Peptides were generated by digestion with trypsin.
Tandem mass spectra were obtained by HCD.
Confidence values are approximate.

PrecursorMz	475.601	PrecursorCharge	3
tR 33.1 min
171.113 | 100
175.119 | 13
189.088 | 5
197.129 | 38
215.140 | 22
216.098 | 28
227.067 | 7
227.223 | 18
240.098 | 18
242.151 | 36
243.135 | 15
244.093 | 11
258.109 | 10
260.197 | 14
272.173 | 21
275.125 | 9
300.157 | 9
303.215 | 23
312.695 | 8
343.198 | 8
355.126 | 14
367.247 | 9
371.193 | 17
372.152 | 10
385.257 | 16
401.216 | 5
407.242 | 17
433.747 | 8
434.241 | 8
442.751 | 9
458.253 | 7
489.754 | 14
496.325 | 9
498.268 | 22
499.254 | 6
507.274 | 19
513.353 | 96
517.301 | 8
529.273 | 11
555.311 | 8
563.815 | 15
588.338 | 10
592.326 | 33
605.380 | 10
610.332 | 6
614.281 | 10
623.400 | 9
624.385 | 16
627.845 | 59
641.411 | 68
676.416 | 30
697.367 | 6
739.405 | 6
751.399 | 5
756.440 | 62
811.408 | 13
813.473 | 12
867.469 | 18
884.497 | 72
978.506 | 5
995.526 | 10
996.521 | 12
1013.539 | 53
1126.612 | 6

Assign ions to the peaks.
171.113 = b2; 215.140 = int(LE-28); 216.098 = int(QD-28); 240.098 = int(EQ-18); 242.151 = b3; 243.135 = int(LE); 244.093 = int(QD); 258.109 = int(EQ); 300.157 = int(GLE); 303.215 = y2; 312.695 = y5-17(2+); 367.247 = int(PIR); 371.193 = int(LEQ); 372.152 = int(QDQ); 433.747 = y7-18(2+); 434.241 = y7-17(2+); 442.751 = y7(2+); 496.325 = y4-17; 498.268 = y8-18(2+); 507.274 = y8(2+); 513.353 = y4; 563.815 = y9(2+); 592.326 = y10(2+); 624.385 = y5-17; 627.845 = y11(2+); 641.411 = y5; 739.405 = y6-17; 756.440 = y6; 867.469 = y7-17; 884.497 = y7; 995.526 = y8-18; 996.521 = y8-17; 1013.539 = y8

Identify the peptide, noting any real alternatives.
1. AVAGLEQDQPIRK | near certain

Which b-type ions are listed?
b2 and b3.

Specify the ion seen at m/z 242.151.
m/z 242.151: b3, the first 3 residues (AVA), charge 1+.

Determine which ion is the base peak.
At m/z 171.113 the ion is b2, which denotes the first 2 residues (AV), charge 1+.

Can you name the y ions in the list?
y2, y4, y5, y6, y7, y8, y9, y10 and y11.